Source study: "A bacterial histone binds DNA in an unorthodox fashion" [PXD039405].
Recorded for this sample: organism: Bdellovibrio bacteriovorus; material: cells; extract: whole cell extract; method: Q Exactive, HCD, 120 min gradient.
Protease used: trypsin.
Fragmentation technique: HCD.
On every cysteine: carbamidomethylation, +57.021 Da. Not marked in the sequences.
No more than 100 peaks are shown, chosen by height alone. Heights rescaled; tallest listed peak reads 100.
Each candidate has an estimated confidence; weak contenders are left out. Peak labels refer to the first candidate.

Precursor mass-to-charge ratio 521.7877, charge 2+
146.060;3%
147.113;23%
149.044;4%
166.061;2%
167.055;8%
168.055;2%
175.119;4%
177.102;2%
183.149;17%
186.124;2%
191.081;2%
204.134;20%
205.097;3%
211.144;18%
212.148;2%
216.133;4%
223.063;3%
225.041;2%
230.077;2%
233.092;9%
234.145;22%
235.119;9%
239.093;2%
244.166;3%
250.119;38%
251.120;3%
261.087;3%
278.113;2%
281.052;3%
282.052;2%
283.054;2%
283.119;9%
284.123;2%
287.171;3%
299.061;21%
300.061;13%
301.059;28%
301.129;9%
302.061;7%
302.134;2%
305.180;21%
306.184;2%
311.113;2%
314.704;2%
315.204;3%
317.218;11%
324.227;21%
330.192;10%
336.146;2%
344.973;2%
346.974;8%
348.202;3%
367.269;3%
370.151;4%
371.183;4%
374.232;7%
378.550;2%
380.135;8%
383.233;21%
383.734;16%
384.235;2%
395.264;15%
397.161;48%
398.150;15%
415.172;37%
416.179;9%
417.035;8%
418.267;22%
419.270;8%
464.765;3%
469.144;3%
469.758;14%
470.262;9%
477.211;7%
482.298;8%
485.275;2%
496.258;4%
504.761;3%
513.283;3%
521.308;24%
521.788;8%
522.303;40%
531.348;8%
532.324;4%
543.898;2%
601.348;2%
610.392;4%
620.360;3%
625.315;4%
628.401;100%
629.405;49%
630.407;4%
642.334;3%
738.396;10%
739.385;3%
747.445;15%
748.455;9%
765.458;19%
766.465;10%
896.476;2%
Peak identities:
| m/z | ion |
|---|---|
| 147.113 | y1 |
| 234.145 | y2 |
| 305.180 | y3 |
| 418.267 | y4 |
| 531.348 | y5 |
| 628.401 | y6 |
| 314.704 | y6(2+) |
| 765.458 | y7 |
| 383.233 | y7(2+) |
| 464.765 | y8(2+) |
| 278.113 | b2 |
| 415.172 | b3 |
| 625.315 | b5 |
| 738.396 | b6 |
| 216.133 | y2-18 |
| 287.171 | y3-18 |
| 610.392 | y6-18 |
| 747.445 | y7-18 |
| 374.232 | y7-18(2+) |
| 261.087 | b2-17 |
| 397.161 | b3-18 |
| 398.150 | b3-17 |
| 250.119 | a2 |
| 521.788 | parent(2+) |
| 183.149 | int PI-28 |
| 211.144 | int PI |
| 235.119 | int HP |
| 301.129 | int YH |
| 324.227 | int PIL |
| 348.202 | int HPI |
| 395.264 | int PILA |
| 482.298 | int PILAS |
| 212.148 | int PI M+1 |
| 251.120 | a2 M+1 |
| 302.134 | int YH M+1 |
| 306.184 | y3 M+1 |
| 383.734 | y7(2+) M+1 |
| 384.235 | y7(2+) M+2 |
| 416.179 | b3 M+1 |
| 419.270 | y4 M+1 |
| 629.405 | y6 M+1 |
| 630.407 | y6 M+2 |
| 748.455 | y7-18 M+1 |
| 766.465 | y7 M+1 |
Candidate sequences:
1. NYHPILASK 99%
Mods: none; Theoretical neutral mass: 1041.5607 Da; Error: +0.1 ppm; Intensity explained: 65%; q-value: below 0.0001; From protein: Dipeptidyl anminopeptidase (Bd2519, Q6MK90); Residues: 193-201; Species: Bdellovibrio bacteriovorus